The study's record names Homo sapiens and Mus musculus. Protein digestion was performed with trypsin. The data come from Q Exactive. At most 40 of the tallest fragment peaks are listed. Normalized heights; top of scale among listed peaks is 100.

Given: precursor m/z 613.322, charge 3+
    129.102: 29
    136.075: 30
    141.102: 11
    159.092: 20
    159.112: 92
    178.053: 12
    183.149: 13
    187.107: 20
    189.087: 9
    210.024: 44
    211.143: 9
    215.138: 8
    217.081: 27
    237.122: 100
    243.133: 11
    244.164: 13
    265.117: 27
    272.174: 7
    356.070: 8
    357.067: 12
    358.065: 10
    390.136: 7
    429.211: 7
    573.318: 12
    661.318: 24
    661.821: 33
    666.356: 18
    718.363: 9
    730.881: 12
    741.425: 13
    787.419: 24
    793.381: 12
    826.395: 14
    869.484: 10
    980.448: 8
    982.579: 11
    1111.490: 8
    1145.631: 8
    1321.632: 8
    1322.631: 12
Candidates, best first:
1) TYLEWYLQKPGQSPK, probability 99%
PTMs: none; Calculated mass: 1836.9410 Da; Neutral mass: 1836.944 Da; Peptide ends: one end was not made by the enzyme; Order taken from the database: T1-Y2, K9-S13, P14-K15
Identified fragments:
237.122	a2
136.075	immonium Y
129.102	y1-18
265.117	b2
787.419	y13^2
159.092	immonium W
666.356	y11^2
244.164	y2
741.425	y7
573.318	y10^2
730.881	y12^2
982.579	y9
869.484	y8
1145.631	y10
429.211	internal LEW